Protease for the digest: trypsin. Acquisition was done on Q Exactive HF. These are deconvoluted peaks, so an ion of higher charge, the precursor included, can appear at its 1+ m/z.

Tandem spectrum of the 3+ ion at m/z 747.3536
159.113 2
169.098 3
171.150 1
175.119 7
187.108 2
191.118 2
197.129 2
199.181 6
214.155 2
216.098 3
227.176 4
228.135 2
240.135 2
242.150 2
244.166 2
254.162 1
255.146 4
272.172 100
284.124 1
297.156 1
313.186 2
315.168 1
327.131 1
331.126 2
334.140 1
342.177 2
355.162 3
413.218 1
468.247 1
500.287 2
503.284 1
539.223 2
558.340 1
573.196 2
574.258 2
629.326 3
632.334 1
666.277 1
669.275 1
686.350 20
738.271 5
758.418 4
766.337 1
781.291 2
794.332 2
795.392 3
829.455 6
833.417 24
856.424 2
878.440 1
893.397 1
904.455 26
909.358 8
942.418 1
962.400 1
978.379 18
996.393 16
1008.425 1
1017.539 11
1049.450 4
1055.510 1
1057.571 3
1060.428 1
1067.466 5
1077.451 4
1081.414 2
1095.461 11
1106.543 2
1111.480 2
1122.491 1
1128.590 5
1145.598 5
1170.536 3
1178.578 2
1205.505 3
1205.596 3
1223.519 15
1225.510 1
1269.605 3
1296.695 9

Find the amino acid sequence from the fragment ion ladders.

Taking the precursor at m/z 747.3536 with its charge of 3+, we get a neutral mass of 2239.039 Da.

The y ions, taken from the C-terminus, build up from water plus a proton (19.018):
y1 175.119: +156.101 = R
y2 272.172: +97.053 = P
y4 500.287: +228.115 = a mass that would fit D + L/I, or E + V
y5 629.326: +129.039 = E
y6 686.350: +57.024 = G
y7 833.417: +147.067 = F
y8 904.455: +71.038 = A
y9 1017.539: +113.084 = L/I
y10 1145.598: +128.059 = Q
The gap from the last y ion to the whole peptide (MH+) is 1094.45, which corresponds to an unread stretch

The b ladder begins at 1.007 (a proton) and is read from the N-terminus:
b2 216.098: +215.091 = a mass that would fit N + T, or Q + S
b3 331.126: +115.028 = D
b 794.332: +463.206 = an unread stretch
b 909.358: +115.026 = D
b 996.393: +87.035 = S
b 1095.461: +99.068 = V
b 1223.519: +128.058 = Q

Together the steps give {215.091}D{463.206}DSVQLAFGE{228.115}PR, with each open stretch written as its mass. Each L may be isoleucine.

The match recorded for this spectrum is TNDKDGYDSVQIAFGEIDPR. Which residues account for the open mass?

215.091 = TN (calculated 215.091)
463.206 = KDGY (calculated 463.207)
228.115 = ID (calculated 228.111)
The peptide's calculated mass is 2239.039 Da.

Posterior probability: 0.99
Fragment assignments: 272.172: y2+ | 904.455: y8+ | 833.417: y7+ | 686.350: y6+ | 978.379: b9-H2O+ | 996.393: b9+ | 1223.519: b11+ | 1095.461: b10+ | 1017.539: y9+ | 909.358: b8+ | 175.119: y1+ | 1145.598: y10+ | 1067.466: a10+ | 1077.451: b10-H2O+ | 255.146: y2-NH3+ | 1205.505: b11-H2O+ | 169.098: internal SV-H2O | 216.098: b2+ | 629.326: y5+ | 794.332: b7+ | 228.135: internal VQ | 214.155: internal QI-CO | 500.287: y4+ | 331.126: b3+ | 313.186: internal QIA | 242.150: internal QI | 159.113: internal SV-CO | 187.108: internal SV | 254.162: y2-H2O+ | 334.140: internal FGE | 315.168: y5++ | 766.337: a7+